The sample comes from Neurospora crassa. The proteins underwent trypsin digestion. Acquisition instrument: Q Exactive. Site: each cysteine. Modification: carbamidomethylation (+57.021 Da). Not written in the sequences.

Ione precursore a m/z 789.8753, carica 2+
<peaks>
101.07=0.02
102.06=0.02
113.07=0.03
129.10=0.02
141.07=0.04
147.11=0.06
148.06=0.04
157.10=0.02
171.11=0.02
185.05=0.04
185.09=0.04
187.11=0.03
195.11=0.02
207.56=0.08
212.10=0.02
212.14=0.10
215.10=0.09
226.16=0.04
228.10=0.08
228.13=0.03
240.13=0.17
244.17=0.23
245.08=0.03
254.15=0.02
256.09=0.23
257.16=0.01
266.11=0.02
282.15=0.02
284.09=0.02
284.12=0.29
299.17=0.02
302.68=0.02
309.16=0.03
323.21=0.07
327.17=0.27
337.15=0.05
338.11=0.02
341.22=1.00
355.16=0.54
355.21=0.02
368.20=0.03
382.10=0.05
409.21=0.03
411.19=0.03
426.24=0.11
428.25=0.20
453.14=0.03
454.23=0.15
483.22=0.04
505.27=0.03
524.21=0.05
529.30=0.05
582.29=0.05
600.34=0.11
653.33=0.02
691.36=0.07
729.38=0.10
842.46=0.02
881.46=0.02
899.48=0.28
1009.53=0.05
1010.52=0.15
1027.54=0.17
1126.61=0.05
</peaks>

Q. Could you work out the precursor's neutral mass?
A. 1577.736 Da, calculated as (m/z − 1.00728) × 2.

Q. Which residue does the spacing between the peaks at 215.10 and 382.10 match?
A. The gap comes to 167.00. The residue that fits is serine (S) with phosphorylation, residue mass 167.00.

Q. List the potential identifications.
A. VDS[+79.9663]AVQGLEATSPPK
Confidence: 0.99

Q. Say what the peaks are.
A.
101.07 → immonium Q
102.06 → immonium E
129.10 → y1-H2O+
147.11 → y1+
157.10 → int. SP-CO
171.11 → int. AV
185.09 → int. SP
187.11 → a2+
195.11 → int. PP
215.10 → b2+
226.16 → y2-H2O+
228.13 → int. VQ
244.17 → y2+
282.15 → int. SPP
284.12 → b3-H3PO4+
299.17 → int. AVQ
323.21 → y3-H2O+
338.11 → int. S[+79.9663]AV
341.22 → y3+
355.16 → b4-H3PO4+
382.10 → b3+
428.25 → y4+
453.14 → b4+
454.23 → b5-H3PO4+
505.27 → y10-H2O++
529.30 → y5+
582.29 → b6-H3PO4+
600.34 → y6+
729.38 → y7+
842.46 → y8+
899.48 → y9+
1009.53 → y10-H2O+
1010.52 → y10-NH3+
1027.54 → y10+
1126.61 → y11+

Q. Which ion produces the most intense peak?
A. m/z 341.22 is assigned as y3+, that is, the last 3 residues (PPK), charge 1+.